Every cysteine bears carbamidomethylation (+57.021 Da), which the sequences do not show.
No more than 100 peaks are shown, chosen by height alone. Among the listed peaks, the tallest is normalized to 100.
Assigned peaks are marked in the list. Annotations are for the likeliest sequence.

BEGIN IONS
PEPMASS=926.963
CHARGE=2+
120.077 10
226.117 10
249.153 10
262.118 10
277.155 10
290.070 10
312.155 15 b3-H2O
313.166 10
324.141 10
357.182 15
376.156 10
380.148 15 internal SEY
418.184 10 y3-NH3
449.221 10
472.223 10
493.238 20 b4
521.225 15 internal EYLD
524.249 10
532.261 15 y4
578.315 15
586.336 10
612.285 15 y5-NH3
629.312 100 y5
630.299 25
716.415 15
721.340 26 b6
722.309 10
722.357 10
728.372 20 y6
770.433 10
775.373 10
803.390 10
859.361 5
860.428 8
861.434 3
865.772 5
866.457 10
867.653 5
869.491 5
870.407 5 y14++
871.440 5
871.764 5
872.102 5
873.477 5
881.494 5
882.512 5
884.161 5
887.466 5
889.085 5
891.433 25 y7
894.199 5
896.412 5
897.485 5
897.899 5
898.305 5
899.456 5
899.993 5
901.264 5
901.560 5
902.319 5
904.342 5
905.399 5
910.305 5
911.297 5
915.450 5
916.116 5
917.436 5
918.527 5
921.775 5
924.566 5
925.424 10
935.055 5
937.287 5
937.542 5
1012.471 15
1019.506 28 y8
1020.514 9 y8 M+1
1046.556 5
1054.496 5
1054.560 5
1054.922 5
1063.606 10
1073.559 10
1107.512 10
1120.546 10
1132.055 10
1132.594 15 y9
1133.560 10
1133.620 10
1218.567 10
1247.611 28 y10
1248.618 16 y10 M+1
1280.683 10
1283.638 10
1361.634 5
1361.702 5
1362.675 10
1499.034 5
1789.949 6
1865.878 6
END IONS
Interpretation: LSEYLDIQYVPPEMR
Estimated confidence: 99%
Theoretical neutral mass: 1851.9077 Da | Matched intensity: 37% | Backbone bonds with an ion: 9 of 14 | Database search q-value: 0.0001 | Observed mass: 1851.911 Da | Order not shown by the fragments: S2-Y4, P12-R15

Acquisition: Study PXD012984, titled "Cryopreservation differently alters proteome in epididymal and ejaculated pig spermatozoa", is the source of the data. Sample organism: Sus scrofa domesticus. Sample conditions: material: spermatozoa. Digestion enzyme: trypsin. The experiment used TripleTOF 5600 as its mass spectrometer.